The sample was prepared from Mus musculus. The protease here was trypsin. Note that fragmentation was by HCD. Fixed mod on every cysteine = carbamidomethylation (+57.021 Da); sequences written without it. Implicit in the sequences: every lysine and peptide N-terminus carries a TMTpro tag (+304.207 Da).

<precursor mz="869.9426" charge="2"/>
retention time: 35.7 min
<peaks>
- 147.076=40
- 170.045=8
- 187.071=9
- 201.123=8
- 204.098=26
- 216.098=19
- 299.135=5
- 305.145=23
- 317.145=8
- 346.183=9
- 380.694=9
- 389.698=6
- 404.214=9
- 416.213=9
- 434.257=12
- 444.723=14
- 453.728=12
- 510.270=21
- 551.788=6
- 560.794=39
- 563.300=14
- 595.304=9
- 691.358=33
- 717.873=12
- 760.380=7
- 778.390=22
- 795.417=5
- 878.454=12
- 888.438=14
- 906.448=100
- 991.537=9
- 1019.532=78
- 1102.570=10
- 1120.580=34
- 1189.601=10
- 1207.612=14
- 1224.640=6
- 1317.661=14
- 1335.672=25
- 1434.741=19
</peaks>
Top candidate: EEQSQITSQVTGQ
Estimated probability: 0.99
Calculated mass: 1737.8706 Da
Precursor error: +0.0 ppm
Explained intensity: 79%
Bond coverage: 12 of 12
Protein: AP-2 complex subunit mu (Ap2m1, P84091)
Precursor neutral mass: 1737.871 Da
Annotated peaks: y1+ = 147.08, y2+ = 204.10, y3+ = 305.15, y4+ = 404.21, b1+ = 434.26, b2+ = 563.30, b3+ = 691.36, b4+ = 778.39, b5+ = 906.45, b6+ = 1019.53, b7+ = 1120.58, b8+ = 1207.61, b9+ = 1335.67, b10+ = 1434.74, y2-NH3+ = 187.07, b4-H2O+ = 760.38, b5-H2O+ = 888.44, b7-H2O+ = 1102.57, b8-H2O+ = 1189.60, b9-H2O+ = 1317.66, a5+ = 878.45, a6+ = 991.54, VT internal = 201.12, QS internal = 216.10, TSQ-H2O internal = 299.14, TSQ internal = 317.15, TSQV internal = 416.21